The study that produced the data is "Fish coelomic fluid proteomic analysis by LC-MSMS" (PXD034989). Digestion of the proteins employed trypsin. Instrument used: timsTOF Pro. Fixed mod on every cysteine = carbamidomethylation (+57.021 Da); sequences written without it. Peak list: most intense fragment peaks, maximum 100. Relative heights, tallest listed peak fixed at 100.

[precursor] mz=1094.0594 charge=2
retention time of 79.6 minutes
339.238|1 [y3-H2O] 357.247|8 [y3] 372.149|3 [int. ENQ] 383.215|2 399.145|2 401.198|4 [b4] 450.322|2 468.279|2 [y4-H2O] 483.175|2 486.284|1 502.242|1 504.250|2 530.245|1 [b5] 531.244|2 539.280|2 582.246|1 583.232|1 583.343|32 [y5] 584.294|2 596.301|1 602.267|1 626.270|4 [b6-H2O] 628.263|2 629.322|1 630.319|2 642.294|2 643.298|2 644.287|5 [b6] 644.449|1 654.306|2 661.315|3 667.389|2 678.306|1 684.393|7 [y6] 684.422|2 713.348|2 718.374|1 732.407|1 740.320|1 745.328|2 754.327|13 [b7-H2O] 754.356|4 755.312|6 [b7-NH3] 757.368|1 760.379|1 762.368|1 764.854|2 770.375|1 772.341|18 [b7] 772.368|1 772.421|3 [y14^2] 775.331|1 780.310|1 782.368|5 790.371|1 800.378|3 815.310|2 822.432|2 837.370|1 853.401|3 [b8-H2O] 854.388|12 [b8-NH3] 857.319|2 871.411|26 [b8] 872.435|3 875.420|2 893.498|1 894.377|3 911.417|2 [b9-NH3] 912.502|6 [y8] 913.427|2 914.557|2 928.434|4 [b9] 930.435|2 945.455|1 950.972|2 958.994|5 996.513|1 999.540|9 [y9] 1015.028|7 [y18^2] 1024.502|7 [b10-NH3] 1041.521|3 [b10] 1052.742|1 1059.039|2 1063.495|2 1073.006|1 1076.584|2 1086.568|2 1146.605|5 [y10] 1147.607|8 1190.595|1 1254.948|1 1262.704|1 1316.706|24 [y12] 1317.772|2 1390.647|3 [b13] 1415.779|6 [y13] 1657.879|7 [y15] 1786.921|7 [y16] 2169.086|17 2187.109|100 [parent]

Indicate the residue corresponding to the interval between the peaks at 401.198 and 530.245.
Peak-to-peak difference 129.047; matches glutamate (E), residue mass 129.043.

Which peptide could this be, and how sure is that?
ASIEENQVGLFSDITPEPIK
Confidence: 0.99
Not ruled out: none found

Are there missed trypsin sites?
No missed cleavages.

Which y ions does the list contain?
y3, y5, y6, y8, y9, y10, y12, y13, y14, y15, y16 and y18.

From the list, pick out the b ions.
b4, b5, b6, b7, b8, b9, b10 and b13.

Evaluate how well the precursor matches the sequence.
The error is -2.9 ppm relative to the theoretical m/z of 1094.0626.